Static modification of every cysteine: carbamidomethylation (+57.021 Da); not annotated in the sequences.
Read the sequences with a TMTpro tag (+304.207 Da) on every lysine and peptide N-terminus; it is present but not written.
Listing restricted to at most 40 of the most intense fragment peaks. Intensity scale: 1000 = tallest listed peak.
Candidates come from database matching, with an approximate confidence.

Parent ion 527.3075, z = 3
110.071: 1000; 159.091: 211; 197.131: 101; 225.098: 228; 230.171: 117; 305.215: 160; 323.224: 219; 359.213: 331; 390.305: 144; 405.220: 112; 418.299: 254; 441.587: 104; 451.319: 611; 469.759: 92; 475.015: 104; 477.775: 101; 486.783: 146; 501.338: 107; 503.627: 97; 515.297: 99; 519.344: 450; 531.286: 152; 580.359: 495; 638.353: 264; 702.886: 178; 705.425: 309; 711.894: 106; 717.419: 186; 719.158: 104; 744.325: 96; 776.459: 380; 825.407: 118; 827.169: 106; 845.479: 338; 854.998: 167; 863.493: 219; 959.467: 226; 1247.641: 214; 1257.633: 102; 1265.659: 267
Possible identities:
1. LTWASHEK (0.99)
Modified residues: only the fixed ones; Formula: C60[13C]14H116N14[15N]4O19; Error: -0.5 ppm; Explained intensity: 63%; Bonds covered: 7 of 7; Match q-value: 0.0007; Taxon: Homo sapiens; Measured neutral mass: 1578.901 Da
Labelled peaks: 110.071 imm(H); 451.319 y1; 580.359 y2; 519.344 b2; 776.459 b4; 845.479 b5-H2O; 359.213 y3 2+; 705.425 b3; 418.299 b1; 225.098 internal SH; 863.493 b5; 159.091 imm(W); 717.419 y3; 305.215 whole tag; 531.286 y6 2+; 390.305 a1; 501.338 b2-H2O

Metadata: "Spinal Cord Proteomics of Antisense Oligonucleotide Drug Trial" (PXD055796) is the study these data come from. Biological source: Homo sapiens. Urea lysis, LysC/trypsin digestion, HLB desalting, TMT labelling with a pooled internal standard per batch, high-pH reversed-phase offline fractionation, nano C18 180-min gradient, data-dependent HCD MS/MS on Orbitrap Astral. Experimental condition: run type: fraction series; material: spinal cord tissue; extract: high-pH reversed-phase peptide fraction; fraction: 23. Digestion of the proteins employed trypsin. Instrument = Orbitrap Astral; fragmentation = HCD.